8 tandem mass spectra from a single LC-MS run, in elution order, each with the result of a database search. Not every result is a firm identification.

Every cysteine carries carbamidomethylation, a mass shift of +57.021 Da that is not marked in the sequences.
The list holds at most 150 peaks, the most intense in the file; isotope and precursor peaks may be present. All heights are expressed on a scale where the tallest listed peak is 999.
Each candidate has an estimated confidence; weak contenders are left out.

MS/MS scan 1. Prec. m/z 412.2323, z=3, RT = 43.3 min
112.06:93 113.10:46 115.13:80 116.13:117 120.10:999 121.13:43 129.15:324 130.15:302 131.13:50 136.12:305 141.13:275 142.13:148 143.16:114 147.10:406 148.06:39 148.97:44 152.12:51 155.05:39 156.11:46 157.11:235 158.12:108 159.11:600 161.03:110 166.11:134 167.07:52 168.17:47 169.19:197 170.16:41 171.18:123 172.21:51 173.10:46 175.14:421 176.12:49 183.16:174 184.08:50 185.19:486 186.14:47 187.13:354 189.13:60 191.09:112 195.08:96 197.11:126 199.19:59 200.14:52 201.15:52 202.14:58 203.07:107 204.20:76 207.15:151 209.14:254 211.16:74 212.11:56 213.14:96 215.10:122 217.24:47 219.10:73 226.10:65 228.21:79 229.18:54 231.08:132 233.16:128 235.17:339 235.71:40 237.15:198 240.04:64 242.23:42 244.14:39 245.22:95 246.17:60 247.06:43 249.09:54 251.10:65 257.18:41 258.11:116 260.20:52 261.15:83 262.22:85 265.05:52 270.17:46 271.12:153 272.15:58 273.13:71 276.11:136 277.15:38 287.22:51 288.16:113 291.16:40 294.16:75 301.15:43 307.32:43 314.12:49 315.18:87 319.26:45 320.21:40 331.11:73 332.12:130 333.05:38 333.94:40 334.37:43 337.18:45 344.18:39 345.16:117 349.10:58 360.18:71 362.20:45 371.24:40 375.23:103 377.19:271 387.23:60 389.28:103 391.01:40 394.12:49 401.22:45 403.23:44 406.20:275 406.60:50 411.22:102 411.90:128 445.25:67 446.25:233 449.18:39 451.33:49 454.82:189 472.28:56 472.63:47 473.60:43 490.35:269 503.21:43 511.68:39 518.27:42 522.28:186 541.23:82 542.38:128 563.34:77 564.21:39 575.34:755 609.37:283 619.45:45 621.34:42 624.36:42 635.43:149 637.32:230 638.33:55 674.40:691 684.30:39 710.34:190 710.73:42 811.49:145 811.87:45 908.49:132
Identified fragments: 575.34 [y5], 674.40 [y6], 185.19 [a2], 175.14 [y1], 157.11 [y1-H2O], 454.82 [y8 2+], 811.49 [y7], 908.49 [y8], 288.16 [y2 or y5 2+], 389.28 [y3], 213.14 [b2], 195.08 [b2-H2O or y3 2+], 518.27 [y4]
Sequence: VLNPHVGETLR - high, 98%

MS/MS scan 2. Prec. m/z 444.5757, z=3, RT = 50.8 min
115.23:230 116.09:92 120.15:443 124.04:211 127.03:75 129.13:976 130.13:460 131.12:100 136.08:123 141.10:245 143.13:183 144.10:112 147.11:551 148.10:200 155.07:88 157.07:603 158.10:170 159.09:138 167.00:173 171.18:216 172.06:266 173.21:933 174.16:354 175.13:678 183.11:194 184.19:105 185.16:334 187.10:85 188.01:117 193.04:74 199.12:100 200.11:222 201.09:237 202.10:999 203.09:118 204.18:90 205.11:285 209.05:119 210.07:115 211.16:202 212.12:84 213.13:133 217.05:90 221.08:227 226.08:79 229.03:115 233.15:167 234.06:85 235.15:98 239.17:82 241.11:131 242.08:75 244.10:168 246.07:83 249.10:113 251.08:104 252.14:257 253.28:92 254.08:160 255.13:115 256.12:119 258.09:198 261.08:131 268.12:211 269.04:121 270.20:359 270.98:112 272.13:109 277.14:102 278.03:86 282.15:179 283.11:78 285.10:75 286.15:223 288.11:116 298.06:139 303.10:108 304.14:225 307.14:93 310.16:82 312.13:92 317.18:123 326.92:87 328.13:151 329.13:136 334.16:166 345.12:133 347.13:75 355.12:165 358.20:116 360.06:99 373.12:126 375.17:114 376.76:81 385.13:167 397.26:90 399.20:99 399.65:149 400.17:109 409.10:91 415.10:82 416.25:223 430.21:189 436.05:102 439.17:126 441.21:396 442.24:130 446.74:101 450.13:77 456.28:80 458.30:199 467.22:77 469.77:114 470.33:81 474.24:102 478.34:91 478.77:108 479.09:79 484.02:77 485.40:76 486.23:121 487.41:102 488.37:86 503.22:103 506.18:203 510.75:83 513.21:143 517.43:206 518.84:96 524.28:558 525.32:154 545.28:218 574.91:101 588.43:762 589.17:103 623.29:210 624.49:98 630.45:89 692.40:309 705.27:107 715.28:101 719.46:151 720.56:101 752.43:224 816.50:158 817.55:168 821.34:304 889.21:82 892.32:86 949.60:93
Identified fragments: no ion series assigned
Sequence: none found

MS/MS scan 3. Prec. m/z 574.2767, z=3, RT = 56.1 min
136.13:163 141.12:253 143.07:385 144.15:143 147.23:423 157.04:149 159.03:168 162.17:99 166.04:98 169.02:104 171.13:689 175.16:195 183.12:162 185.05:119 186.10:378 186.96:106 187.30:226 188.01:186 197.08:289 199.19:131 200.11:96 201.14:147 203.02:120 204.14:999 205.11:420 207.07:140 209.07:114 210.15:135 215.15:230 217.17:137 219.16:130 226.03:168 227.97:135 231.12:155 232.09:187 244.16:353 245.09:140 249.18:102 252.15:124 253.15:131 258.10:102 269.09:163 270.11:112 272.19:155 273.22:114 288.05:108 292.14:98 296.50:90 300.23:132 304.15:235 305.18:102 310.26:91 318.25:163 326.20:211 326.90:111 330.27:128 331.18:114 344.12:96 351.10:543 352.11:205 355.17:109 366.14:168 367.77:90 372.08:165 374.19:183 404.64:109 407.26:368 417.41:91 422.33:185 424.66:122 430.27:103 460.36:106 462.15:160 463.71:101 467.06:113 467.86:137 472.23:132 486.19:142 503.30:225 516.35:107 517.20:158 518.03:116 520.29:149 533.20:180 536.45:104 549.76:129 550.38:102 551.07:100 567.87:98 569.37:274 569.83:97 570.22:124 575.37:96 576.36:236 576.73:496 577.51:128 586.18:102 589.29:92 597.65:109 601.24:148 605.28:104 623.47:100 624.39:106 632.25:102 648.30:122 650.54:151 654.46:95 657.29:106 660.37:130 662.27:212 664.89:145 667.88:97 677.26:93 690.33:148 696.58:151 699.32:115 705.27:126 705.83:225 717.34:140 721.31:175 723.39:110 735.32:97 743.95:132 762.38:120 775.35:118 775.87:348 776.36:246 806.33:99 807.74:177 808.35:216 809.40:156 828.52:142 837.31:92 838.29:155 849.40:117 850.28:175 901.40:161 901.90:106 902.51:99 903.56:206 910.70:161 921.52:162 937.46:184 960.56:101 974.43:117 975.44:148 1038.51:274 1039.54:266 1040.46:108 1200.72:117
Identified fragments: no ion series assigned
Sequence: not identified

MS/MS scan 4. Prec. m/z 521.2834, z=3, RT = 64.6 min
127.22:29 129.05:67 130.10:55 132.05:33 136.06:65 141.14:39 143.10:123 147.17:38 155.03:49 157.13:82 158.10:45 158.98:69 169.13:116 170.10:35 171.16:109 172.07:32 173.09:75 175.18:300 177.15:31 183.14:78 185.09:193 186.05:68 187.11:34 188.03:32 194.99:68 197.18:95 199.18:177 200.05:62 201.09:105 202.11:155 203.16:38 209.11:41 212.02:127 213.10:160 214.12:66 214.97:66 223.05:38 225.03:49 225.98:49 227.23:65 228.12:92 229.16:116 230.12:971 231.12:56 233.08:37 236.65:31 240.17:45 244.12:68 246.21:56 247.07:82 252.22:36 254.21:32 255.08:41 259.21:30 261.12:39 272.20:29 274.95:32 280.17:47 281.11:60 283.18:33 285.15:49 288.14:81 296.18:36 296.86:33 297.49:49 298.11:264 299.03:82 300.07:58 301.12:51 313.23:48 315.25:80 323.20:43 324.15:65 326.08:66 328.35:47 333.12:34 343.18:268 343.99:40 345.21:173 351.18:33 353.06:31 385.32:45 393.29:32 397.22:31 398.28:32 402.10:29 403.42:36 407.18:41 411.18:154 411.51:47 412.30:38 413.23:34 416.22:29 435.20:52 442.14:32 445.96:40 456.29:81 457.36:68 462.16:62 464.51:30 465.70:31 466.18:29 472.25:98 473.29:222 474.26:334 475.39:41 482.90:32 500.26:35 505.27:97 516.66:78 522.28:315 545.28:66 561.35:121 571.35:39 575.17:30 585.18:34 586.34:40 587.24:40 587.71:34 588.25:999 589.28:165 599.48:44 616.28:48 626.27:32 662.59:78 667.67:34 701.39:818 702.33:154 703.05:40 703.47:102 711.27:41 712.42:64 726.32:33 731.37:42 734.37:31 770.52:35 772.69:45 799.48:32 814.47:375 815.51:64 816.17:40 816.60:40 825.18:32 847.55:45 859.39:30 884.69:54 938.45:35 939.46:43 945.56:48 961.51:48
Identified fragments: no ion series assigned
Sequence: unassigned

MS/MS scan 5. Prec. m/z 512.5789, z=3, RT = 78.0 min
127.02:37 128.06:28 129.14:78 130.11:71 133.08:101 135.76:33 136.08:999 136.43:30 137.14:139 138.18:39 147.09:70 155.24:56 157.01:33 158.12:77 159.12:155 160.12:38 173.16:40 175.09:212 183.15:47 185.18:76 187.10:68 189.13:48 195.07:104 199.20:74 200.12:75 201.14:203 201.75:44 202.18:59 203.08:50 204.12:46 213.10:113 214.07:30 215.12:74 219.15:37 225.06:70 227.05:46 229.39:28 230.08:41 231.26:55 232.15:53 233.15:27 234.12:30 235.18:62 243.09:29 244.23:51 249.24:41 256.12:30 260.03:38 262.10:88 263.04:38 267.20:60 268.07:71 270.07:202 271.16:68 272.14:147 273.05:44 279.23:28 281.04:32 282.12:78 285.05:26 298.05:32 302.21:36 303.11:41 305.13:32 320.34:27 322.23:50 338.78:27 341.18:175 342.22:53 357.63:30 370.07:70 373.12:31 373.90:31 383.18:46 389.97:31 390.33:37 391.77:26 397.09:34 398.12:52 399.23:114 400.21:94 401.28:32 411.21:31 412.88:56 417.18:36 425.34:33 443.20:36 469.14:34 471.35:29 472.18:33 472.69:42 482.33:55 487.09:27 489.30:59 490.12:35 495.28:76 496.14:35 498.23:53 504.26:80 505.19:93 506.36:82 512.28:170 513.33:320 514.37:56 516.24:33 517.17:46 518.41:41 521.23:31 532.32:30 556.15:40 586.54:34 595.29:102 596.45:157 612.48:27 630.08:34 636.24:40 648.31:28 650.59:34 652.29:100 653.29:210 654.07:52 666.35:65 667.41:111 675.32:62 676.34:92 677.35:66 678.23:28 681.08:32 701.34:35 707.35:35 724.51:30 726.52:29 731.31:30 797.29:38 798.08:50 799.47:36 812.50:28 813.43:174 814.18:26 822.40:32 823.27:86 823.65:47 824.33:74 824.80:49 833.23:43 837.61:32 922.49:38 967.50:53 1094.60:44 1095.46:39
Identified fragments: no ion series assigned
Sequence: unidentified

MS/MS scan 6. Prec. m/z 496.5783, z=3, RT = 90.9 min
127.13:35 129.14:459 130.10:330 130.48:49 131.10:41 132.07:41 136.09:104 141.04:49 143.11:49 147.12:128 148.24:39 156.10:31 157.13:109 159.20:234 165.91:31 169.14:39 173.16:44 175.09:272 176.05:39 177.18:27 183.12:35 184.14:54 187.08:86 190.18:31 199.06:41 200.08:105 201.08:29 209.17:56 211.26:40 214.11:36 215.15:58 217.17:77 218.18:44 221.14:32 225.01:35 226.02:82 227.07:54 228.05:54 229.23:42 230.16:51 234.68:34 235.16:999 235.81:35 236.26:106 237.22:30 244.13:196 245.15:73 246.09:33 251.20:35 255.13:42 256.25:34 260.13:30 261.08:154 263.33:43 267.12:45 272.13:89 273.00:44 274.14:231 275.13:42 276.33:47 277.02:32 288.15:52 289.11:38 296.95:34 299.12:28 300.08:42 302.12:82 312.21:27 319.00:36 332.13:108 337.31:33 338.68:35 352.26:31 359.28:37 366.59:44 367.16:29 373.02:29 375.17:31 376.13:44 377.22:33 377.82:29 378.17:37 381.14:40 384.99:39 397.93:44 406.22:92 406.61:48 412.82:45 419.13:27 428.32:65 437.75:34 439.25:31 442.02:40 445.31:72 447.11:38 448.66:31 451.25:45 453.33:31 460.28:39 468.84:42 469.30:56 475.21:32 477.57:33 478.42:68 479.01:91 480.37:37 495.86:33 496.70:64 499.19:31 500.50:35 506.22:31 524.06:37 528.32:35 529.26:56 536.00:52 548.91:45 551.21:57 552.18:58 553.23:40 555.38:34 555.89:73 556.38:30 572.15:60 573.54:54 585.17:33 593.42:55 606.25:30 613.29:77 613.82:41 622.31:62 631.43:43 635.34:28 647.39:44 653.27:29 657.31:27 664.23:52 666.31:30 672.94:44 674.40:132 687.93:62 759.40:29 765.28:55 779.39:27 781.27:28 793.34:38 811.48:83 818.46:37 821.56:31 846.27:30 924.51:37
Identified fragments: 235.16 [a2], 129.14 [y1-H2O], 159.20 [imm. W], 244.13 [y2-NH3], 261.08 [y2], 674.40 [y6], 147.12 [y1], 332.13 [y3], 406.22 [y7 2+], 811.48 [y7], 445.31 [y4], 924.51 [y8], 378.17 [b3]
Sequence: DFDWLHTQLANK - high, 99%

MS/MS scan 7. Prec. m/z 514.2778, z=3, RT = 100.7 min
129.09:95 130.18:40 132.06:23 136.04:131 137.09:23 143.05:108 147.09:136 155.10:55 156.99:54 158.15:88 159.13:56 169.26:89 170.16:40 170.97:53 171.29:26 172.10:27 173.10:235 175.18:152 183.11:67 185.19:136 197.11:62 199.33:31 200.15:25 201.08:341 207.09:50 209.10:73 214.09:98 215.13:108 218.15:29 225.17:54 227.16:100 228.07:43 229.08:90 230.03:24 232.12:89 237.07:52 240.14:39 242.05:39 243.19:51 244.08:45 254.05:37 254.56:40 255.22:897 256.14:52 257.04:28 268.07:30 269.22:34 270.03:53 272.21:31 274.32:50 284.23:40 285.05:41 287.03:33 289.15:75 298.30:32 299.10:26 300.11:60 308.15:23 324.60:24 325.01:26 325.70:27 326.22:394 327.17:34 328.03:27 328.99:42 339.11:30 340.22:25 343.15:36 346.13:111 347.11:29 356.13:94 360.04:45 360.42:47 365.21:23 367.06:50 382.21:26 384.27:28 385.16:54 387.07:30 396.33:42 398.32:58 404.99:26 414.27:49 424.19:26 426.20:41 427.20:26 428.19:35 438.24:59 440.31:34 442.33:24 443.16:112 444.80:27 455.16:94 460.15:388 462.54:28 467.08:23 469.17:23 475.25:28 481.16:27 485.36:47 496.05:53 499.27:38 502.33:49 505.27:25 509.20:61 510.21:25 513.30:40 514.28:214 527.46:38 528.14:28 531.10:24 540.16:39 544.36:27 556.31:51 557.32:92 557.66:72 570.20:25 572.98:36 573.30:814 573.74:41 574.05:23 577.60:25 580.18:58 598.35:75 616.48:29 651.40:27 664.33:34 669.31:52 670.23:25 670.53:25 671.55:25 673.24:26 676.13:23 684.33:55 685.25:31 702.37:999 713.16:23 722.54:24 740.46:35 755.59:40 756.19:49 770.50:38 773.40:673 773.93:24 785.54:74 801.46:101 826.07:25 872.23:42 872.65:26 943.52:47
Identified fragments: 702.37 [y8], 573.30 [y7], 201.08 [b2], 173.10 [a2], 147.09 [y1], 801.46 [y9], 129.09 [y1-H2O], 598.35 [b7], 289.15 [y3], 385.16 [b4], 669.31 [b8], 502.33 [y6], 943.52 [y11], 740.46 [b9], 218.15 [y2], 670.23 [b8 M+1]
Sequence: EAALAAAAAVEAAAAAAK - high, 99%

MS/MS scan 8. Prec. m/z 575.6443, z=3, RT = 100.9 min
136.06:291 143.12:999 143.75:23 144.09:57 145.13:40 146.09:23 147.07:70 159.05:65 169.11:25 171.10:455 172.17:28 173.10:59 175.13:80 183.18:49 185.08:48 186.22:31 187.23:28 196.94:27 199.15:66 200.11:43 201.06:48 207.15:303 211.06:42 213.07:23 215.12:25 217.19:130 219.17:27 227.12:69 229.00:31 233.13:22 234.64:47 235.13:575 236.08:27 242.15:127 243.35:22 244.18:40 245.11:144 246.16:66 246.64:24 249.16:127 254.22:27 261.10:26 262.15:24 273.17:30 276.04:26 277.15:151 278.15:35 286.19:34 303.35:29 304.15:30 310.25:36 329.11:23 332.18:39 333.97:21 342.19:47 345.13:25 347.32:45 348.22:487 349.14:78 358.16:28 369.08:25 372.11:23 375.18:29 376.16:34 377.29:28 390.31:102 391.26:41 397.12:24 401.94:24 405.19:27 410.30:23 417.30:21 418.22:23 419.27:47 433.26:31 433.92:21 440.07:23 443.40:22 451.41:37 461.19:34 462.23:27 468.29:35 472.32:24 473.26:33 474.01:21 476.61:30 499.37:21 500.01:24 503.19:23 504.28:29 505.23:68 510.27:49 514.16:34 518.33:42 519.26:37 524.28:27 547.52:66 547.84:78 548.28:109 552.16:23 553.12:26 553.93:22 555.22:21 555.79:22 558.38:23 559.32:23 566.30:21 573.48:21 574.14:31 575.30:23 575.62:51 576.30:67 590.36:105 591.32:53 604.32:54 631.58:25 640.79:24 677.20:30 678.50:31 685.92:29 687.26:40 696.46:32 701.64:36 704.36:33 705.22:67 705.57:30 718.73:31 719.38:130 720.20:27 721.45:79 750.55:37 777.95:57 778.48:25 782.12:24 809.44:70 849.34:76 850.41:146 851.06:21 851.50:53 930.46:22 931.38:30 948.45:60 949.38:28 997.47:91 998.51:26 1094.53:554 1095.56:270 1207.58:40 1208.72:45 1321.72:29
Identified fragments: 143.12 [a2], 1094.53 [y9], 171.10 [b2], 136.06 [imm. Y], 1095.56 [y9 M+1], 850.41 [y7], 242.15 [b3], 548.28 [y9 2+], 997.47 [y8], 147.07 [y1], 518.33 [b5], 1207.58 [y10], 405.19 [b4], 998.51 [y8 M+1]
Sequence: AVAYLLPFM(ox)EAEKVK - fairly high, 95%

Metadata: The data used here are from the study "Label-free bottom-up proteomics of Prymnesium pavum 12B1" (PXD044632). Sample organism: Prymnesium parvum. Digestion enzyme: trypsin. Instrument used: Orbitrap Fusion. Fragmentation used: HCD. Fragment tolerance: 0.5 m/z.